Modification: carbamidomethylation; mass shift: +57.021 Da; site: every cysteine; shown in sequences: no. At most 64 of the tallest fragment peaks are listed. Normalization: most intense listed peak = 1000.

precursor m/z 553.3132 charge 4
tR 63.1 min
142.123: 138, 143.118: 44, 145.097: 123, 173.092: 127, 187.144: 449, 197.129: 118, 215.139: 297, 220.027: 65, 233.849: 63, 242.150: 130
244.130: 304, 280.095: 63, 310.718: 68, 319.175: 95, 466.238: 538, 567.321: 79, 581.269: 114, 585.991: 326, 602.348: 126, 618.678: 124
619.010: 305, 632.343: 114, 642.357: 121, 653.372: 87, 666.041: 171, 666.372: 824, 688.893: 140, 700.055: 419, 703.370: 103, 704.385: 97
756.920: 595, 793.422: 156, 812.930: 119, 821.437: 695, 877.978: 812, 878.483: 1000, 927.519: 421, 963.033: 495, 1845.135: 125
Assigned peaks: 319.175 = y(3), 466.238 = y(4), 581.269 = y(5), 793.422 = y(7), 567.321 = y(10)++, 756.920 = y(13)++, 821.437 = y(14)++, 877.978 = y(15)++, 927.519 = y(16)++, 618.678 = y(16)+++, 963.033 = y(17)++, 642.357 = y(17)+++, 666.041 = y(18)+++, 215.139 = b(2), 812.930 = y(14)-NH3++, 197.129 = b(2)-H2O, 187.144 = a(2), 145.097 = int(TA-CO), 173.092 = int(TA), 242.150 = int(AAV), 244.130 = int(TAA), 878.483 = y(15)++ isotope
Interpretation: ITAAVIEHLERLALVDFGSR
Chance of being right: 99%
Modified residues: none | Formula: C99H164N28O29 | Error: +0.8 ppm | Share of listed intensity explained: 69% | Bond coverage: 11 of 19 | Protein: Glutamyl-tRNA(Gln) amidotransferase subunit C, mitochondrial (GATC, O43716) | Protein positions: 32-51 | Species: Homo sapiens | Observed mass: 2209.224 Da | Order not fixed by the main ion series: I1-T2, H8-E10, R11-A13, L14-V15, G18-R20

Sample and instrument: In terms of species, the sample is from Homo sapiens. The digest was prepared with trypsin. Which fragmentation method? HCD.